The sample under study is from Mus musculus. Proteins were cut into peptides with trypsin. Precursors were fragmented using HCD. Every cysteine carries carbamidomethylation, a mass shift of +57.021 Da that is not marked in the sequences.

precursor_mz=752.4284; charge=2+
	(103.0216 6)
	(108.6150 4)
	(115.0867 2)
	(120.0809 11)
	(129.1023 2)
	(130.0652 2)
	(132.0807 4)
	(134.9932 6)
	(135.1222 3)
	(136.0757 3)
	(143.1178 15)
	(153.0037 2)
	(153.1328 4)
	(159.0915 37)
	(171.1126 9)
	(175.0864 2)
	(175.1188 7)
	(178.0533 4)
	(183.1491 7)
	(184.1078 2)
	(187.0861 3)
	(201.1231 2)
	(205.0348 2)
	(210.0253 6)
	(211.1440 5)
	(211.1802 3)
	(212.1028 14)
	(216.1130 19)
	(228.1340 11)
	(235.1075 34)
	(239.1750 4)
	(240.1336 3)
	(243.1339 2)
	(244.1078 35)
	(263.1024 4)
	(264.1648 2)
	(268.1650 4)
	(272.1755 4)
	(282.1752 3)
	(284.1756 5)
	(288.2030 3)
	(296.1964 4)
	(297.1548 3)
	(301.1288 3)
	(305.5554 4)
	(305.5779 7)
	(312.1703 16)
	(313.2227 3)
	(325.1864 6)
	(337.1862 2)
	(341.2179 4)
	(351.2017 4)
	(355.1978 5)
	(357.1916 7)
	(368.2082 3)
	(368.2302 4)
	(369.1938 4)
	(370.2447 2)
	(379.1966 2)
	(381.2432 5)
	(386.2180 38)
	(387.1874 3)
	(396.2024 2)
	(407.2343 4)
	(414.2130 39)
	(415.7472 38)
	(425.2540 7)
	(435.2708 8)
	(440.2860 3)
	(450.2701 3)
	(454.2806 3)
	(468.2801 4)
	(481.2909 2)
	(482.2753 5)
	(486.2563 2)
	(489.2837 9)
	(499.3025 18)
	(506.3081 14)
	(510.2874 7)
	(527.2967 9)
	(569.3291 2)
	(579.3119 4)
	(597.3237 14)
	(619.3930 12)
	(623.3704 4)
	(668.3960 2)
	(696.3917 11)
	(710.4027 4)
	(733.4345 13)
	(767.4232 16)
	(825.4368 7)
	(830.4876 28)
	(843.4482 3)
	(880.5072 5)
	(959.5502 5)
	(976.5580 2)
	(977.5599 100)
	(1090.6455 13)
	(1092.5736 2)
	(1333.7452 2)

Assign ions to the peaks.
135.1222 -> y1-H2O | 143.1178 -> a2 | 153.1328 -> y1 | 159.0915 -> immonium W | 171.1126 -> b2 | 228.1340 -> b3 | 264.1648 -> y2-H2O | 268.1650 -> int. PIG | 282.1752 -> y2 | 355.1978 -> int. PIGS | 357.1916 -> int. IGW | 381.2432 -> y3 | 386.2180 -> a4 | 387.1874 -> int. GSLE | 396.2024 -> b4-H2O | 414.2130 -> b4 | 468.2801 -> int. PIGSL | 489.2837 -> y9^2+ | 499.3025 -> a5 | 510.2874 -> y4 | 527.2967 -> b5 | 597.3237 -> int. PIGSLE | 623.3704 -> y5 | 710.4027 -> y6 | 767.4232 -> y7 | 880.5072 -> y8 | 959.5502 -> y9-H2O | 976.5580 -> b10-H2O | 977.5599 -> y9 | 1090.6455 -> y10 | 1333.7452 -> y12

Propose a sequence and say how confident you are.
GIGWIPIGSLEVEK(+6.02)
Match probability: 99%

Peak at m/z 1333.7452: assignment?
The ion y12 gives the peak at m/z 1333.7452; it corresponds to the last 12 residues (GWIPIGSLEVEK), charge 1+.

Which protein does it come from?
Nebulin (Neb, A0A571BF58), residues 1441 to 1454; it is shared, with other genes numbering 1.